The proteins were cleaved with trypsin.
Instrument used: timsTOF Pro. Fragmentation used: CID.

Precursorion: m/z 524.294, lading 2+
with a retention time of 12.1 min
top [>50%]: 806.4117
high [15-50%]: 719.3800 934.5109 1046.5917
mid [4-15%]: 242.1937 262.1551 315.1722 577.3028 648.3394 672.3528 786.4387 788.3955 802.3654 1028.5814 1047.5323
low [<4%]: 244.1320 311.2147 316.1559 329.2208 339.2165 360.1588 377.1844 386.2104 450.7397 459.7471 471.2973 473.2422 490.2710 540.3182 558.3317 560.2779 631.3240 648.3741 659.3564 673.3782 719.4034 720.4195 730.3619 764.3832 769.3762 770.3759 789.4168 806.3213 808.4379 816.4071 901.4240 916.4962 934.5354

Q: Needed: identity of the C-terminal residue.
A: Arginine, R.

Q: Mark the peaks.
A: y2 at 262.1551, y3 at 377.1844, y4 at 490.2710, y5 at 577.3028, y6 at 648.3394, y7 at 719.3800, y8 at 806.4117, y9 at 934.5109, b2 at 242.1937, b3 at 329.2208, b5 at 471.2973, b6 at 558.3317, b8 at 786.4387, y3-NH3 at 360.1588, y4-NH3 at 473.2422, y5-NH3 at 560.2779, y6-NH3++ at 316.1559, y8-H2O at 788.3955, y9-H2O at 916.4962, b3-H2O at 311.2147, b6-H2O at 540.3182

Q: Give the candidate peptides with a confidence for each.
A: LKSAASLN[Deamidated]SR
ID confidence: 0.99

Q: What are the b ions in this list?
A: b2, b3, b5, b6 and b8.

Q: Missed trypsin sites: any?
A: The enzyme failed to cut after K2, giving a count of 1.

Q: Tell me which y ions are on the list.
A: y2, y3, y4, y5, y6, y7, y8 and y9.

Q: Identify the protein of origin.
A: Serine protease 1 (PRSS1, P00760, Bos taurus), residues 113 to 122.